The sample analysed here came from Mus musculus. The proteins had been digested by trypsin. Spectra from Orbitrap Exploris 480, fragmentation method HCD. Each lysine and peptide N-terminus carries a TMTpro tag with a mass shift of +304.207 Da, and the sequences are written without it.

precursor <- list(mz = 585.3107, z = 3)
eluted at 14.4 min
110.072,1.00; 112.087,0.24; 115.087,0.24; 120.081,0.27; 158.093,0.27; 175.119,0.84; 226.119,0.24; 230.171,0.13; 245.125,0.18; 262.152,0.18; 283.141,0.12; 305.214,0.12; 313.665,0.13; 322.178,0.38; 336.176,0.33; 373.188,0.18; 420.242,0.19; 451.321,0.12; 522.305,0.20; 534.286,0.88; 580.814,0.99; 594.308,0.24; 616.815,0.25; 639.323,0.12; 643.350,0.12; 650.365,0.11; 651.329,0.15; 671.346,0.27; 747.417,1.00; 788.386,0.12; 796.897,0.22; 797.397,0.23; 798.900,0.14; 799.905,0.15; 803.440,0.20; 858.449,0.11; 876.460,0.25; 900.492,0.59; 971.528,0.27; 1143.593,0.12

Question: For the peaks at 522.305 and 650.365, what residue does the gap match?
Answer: Here the gap is 128.060, a match for glutamine (Q) with its residue mass of 128.059.

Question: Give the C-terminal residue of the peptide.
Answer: Arginine (R)

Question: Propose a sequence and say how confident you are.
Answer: {"SSDGAREPQFISR": "secure, 99%"}

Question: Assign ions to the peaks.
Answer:
* 112.087 = R-NH3 immonium
* 120.081 = F immonium
* 158.093 = y1-NH3
* 175.119 = y1
* 226.119 = internal PQ
* 245.125 = y2-NH3
* 262.152 = y2
* 305.214 = cleaved tag
* 373.188 = internal PQF
* 522.305 = y4
* 580.814 = y10^2
* 594.308 = b3
* 616.815 = b9^2
* 650.365 = y5
* 651.329 = b4
* 747.417 = y6
* 858.449 = y7-H2O
* 876.460 = y7
* 1143.593 = y10-NH3
Further peaks fit a co-eluting peptide: DNHLAPGQQTTLR [z=3] - b2 534.286, b3 671.346, y7 803.440, y8 900.492, y9 971.528